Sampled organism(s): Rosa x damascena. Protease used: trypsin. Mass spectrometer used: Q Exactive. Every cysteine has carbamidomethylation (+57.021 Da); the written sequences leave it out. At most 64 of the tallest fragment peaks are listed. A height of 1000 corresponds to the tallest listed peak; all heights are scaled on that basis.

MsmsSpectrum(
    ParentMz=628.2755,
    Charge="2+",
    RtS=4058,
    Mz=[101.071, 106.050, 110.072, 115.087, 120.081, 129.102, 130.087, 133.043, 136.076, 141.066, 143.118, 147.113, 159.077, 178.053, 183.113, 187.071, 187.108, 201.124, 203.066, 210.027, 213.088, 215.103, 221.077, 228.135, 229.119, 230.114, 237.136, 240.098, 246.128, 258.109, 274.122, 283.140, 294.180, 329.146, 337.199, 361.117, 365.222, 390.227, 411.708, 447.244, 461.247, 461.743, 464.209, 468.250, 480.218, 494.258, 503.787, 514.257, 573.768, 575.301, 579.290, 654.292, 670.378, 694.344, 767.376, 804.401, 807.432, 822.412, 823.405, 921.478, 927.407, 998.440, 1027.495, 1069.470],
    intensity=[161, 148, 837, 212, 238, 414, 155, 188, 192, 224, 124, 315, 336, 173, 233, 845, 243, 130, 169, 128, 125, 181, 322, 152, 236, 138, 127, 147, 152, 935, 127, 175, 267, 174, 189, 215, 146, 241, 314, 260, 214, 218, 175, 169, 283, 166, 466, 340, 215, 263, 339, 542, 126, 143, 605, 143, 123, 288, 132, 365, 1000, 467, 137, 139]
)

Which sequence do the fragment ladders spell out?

The neutral mass of the precursor (m/z 628.2755, 2+) is 1254.536 Da.

y series, read from the C-terminus, starting from water plus a proton (19.018):
y1 147.113: +128.095 = K
y2 294.180: +147.067 = F
y3 365.222: +71.042 = A
y4 494.258: +129.036 = E
y5 654.292: +160.034 = C(+57.02)
y6 767.376: +113.084 = L/I
y7 927.407: +160.031 = C(+57.02)
y8 998.440: +71.033 = A
y9 1069.470: +71.030 = A
The last y ion falls 186.07 short of MH+, which corresponds to tentatively W, or A + D, or E + G, order unknown

Series: b; read from: N-terminus; start: a proton (1.007):
b? 187.071: +186.064 = tentatively W, or A + D, or E + G, order unknown
b? 258.109: +71.038 = A
b? 329.146: +71.037 = A

Result: [186.064 Da]AACLCEAFK, incomplete where a mass is shown. Leu and Ile weigh the same, so both are written L.

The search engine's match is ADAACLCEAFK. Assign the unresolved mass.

186.064: AD, 186.064 by calculation
The whole peptide comes to 1254.537 Da, against 1254.536 measured.

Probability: 0.99
Peak labels: y(7) = 927.407 | b(3) = 258.109 | b(2) = 187.071 | y(6) = 767.376 | y(5) = 654.292 | y(8) = 998.440 | y(1)-H2O = 129.102 | a(2) = 159.077 | y(1) = 147.113 | y(2) = 294.180 | immonium F = 120.081 | int. CEA = 361.117 | immonium C(cam) = 133.043 | y(7)^2 = 464.209 | b(4) = 329.146 | y(4) = 494.258 | y(1)-NH3 = 130.087 | b(3)-H2O = 240.098 | y(3) = 365.222 | y(9) = 1069.470 | a(3) = 230.114